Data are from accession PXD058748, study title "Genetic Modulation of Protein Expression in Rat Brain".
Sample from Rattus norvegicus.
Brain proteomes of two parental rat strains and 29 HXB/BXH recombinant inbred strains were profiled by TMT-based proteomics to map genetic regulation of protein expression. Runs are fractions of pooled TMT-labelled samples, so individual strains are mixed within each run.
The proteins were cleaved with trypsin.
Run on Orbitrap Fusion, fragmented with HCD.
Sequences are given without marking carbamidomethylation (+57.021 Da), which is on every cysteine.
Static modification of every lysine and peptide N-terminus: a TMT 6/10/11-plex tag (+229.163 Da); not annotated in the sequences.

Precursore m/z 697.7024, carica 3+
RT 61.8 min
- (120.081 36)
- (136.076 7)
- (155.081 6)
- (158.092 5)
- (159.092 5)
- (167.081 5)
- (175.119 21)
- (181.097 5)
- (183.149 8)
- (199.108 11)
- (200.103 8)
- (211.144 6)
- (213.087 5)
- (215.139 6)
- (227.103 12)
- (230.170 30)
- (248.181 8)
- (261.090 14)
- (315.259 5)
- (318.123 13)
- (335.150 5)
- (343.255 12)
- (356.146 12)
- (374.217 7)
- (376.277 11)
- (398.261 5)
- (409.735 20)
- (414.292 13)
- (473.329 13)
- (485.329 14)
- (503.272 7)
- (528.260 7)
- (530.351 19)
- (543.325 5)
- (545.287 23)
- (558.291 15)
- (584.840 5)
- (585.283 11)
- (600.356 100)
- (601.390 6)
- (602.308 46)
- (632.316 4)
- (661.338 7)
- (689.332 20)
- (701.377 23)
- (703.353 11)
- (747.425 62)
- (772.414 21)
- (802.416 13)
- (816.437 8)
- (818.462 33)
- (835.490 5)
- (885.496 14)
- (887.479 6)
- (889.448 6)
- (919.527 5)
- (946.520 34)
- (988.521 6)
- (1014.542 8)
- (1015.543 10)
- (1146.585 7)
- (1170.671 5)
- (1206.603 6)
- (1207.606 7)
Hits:
- LAADFAQMELAVGPLCR (99%)
Elemental formula: C89[13C]4H152N23[15N]O26S2; Calculated mass: 2090.0856 Da; Mass error: -0.1 ppm; Backbone bonds with an ion: 15 of 16; Neutral mass: 2090.085 Da; Stretches of unproven order: P14-L15
Assigned peaks: 120.081 imm F, 155.081 internal GP, 158.092 y1-NH3, 175.119 y1, 183.149 internal PL-CO, 200.103 internal AQ, 211.144 internal PL, 230.170 tag ion, 261.090 internal ME, 315.259 a1, 318.123 y2-NH3, 335.150 y2, 343.255 b1, 414.292 b2, 485.329 b3, 528.260 y4-NH3, 545.287 y4, 585.283 y5-NH3, 600.356 b4, 602.308 y5, 701.377 y6, 747.425 b5, 772.414 y7, 818.462 b6, 885.496 y8, 946.520 b7, 1014.542 y9, 1015.543 y9 M+1, 1206.603 b9, 1207.606 b9 M+1